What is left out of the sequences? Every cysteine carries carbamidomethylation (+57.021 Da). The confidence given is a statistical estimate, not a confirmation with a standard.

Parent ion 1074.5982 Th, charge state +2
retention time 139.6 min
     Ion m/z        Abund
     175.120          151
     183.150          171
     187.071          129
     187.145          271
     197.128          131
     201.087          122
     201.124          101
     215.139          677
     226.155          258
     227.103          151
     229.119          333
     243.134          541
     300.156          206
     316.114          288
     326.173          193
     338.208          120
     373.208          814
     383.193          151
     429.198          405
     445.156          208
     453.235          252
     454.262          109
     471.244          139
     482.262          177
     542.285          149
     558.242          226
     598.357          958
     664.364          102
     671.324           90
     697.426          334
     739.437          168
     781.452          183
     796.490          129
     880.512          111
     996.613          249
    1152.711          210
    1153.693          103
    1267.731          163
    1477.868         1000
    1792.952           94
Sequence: EIIDAEPIDGVSIVVPKPEK, probability 99%
Modifications: none
Chemical formula: C97H162N22O32
Precursor error: +4.3 ppm
Bonds covered: 12 of 19
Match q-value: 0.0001
Protein: Nucleolar protein 16 (nol-16, Q94402)
Neutral mass: 2147.182 Da
Interpreted peaks: y(14) at 1477.868, y(5) at 598.357, y(3) at 373.208, a(2) at 215.139, b(2) at 243.134, IDAE internal at 429.198, y(6) at 697.426, ID internal at 229.119, DAE internal at 316.114, PK internal at 226.155, b(4)-H2O at 453.235, y(9) at 996.613, y(11) at 1152.711, IDA internal at 300.156, PID internal at 326.173, PIDGV internal at 482.262, y(14) 2+ at 739.437, y(12) at 1267.731, EP internal at 227.103, PIDG internal at 383.193, b(5) at 542.285, b(4) at 471.244, VP internal at 197.128, y(7) at 796.490, DA internal at 187.071, AE internal at 201.087, b(3)-H2O at 338.208, SI internal at 201.124, y(17) at 1792.952, b(6) at 671.324

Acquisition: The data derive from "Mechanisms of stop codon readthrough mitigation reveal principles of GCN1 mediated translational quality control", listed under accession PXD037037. Organisms in this study: Caenorhabditis elegans and Homo sapiens. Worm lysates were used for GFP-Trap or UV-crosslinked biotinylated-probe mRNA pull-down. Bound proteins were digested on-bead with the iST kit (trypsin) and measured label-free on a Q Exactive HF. Protease used: trypsin. Acquisition: HCD on Q Exactive HF.